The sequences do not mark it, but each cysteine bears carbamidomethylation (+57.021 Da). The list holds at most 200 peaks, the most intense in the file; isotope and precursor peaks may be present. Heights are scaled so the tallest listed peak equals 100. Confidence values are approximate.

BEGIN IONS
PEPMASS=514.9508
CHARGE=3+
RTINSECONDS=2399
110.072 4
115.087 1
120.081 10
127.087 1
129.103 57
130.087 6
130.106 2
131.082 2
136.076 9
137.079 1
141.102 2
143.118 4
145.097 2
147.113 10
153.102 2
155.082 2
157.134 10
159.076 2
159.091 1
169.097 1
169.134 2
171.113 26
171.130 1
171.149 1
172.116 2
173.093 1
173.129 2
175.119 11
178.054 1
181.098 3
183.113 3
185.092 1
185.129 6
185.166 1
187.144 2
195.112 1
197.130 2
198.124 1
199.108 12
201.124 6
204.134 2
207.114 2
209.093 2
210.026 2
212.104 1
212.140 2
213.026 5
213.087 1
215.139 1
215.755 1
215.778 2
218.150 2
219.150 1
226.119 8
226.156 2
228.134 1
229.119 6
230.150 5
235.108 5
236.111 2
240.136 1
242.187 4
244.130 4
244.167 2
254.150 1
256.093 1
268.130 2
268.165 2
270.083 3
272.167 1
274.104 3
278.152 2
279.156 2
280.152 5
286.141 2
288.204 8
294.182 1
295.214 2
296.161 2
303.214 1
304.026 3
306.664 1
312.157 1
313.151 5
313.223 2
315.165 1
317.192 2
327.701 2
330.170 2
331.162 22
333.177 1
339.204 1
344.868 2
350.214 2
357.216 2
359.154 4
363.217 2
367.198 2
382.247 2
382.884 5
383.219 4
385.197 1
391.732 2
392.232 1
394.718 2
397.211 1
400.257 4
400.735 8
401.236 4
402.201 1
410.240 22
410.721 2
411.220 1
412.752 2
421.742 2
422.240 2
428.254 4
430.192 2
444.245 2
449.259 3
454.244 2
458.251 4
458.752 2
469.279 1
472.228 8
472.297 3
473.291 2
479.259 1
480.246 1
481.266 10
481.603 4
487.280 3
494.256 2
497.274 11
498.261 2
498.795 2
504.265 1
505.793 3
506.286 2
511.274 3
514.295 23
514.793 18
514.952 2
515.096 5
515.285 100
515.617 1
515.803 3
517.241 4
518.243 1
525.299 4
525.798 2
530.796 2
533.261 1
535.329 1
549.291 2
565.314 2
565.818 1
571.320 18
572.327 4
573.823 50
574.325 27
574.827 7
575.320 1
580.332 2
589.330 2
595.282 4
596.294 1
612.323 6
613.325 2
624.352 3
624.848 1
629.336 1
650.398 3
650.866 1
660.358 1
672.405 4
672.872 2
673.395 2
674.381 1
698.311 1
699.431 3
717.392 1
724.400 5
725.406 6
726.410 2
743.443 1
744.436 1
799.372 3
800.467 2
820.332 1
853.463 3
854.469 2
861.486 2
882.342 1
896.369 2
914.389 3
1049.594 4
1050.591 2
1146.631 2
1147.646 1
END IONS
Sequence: TPPTPPVQLTGHAAR
Certainty: 0.99
Calculated mass: 1541.8314 Da
Precursor mass error: -0.6 ppm
Share of listed intensity explained: 25%
Bond coverage: 11 of 14
Protein's organism: Ectocarpus siliculosus
Measured neutral mass: 1541.831 Da
Stretches of unproven order: P6-V7, G11-H12
Fragment annotation: 110.072 H immonium, 171.113 a2, 172.116 a2 M+1, 175.119 y1, 181.098 b2-H2O, 199.108 b2, 268.165 a3, 278.152 b3-H2O, 294.182 internal PPV, 296.161 b3, 306.664 y6++, 317.192 y3, 397.211 b4, 422.240 internal PPVQ, 481.266 y14+++, 481.603 y14+++ M+1, 494.256 b5, 511.274 y5, 514.952 precursor+++, 525.299 y10++, 525.798 y10++ M+1, 535.329 internal PPVQL, 565.314 y11-NH3++, 565.818 y11-NH3++ M+1, 573.823 y11++, 574.325 y11++ M+1, 574.827 y11++ M+2, 612.323 y6, 613.325 y6 M+1, 624.352 y12++, 624.848 y12++ M+1, 672.872 y13++, 725.406 y7, 726.410 y7 M+1, 853.463 y8, 854.469 y8 M+1, 1049.594 y10, 1050.591 y10 M+1, 1146.631 y11

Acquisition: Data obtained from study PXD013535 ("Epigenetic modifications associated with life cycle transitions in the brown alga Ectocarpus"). Taxon: Ectocarpus siliculosus. Experimental condition: strain: Ec32; material: histones from isolated nuclei; extract: acid-extracted histones, SDS-PAGE gel band, protease digest. Enzyme used for proteolysis: trypsin. Acquisition: HCD on Q Exactive HF-X.